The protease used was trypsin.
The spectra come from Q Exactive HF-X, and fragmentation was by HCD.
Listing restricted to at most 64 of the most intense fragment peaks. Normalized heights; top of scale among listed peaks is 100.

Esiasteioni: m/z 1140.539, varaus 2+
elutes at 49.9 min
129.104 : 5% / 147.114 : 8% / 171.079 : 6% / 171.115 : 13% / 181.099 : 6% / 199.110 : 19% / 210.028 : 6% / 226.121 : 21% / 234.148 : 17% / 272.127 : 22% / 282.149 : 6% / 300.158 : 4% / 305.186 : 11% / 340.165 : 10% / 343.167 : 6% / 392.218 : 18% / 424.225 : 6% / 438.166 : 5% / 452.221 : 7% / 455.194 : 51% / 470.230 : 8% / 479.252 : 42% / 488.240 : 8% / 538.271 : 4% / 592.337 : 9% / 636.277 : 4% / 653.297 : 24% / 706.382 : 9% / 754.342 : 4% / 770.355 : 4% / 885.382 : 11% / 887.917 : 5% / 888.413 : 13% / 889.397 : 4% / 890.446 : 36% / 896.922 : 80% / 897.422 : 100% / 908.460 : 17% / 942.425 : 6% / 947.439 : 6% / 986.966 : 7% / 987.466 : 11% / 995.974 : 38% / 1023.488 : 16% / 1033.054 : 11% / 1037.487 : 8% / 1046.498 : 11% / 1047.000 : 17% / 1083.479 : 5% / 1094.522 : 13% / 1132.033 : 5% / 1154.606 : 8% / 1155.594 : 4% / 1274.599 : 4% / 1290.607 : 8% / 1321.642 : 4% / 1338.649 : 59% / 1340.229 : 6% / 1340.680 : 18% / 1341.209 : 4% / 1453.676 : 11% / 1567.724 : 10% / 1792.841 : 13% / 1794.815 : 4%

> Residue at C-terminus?
It is lysine (K).

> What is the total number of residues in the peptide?
Its length is 21 residues.

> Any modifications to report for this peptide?
Yes, as follows: oxidation on W14.

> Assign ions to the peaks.
147.114 (y1); 234.148 (y2); 305.186 (y3); 392.218 (y4); 479.252 (y5); 592.337 (y6); 706.382 (y7); 908.460 (y8); 1023.488 (y9); 1094.522 (y10); 1338.649 (y12); 1453.676 (y13); 1567.724 (y14); 1792.841 (y16); 896.922 (y16++); 947.439 (y17++); 995.974 (y18++); 1046.498 (y19++); 488.240 (b5); 942.425 (b9); 129.104 (y1-H2O); 890.446 (y8-H2O); 887.917 (y16-H2O++); 888.413 (y16-NH3++); 986.966 (y18-H2O++); 987.466 (y18-NH3++); 1037.487 (y19-H2O++); 171.079 (b2-H2O); 272.127 (b3-H2O); 470.230 (b5-H2O); 1132.033 (precursor-NH3++); 171.115 (TP-CO internal); 181.099 (TP-H2O internal); 199.110 (TP internal); 226.121 (PQ internal); 282.149 (TTP-H2O internal); 300.158 (TTP internal); 340.165 (PQN internal); 424.225 (PTPQ internal); 455.194 (PQND internal); 538.271 (PTPQN internal); 653.297 (PTPQND internal); 897.422 (y16++ 13C); 1047.000 (y19++ 13C)

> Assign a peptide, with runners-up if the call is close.
STTPTPQNDPFADW(+15.99)NISSASK - 90%

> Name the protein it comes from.
Cell division protein FtsZ (ftsZ, A0AB35FYJ2, Leuconostoc gelidum), residues 366 to 386.

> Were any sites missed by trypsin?
There are none.

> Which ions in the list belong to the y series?
y1, y2, y3, y4, y5, y6, y7, y8, y9, y10, y12, y13, y14, y16, y17, y18 and y19.

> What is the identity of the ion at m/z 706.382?
What appears at m/z 706.382 is y7, namely the last 7 residues (NISSASK), charge 1+.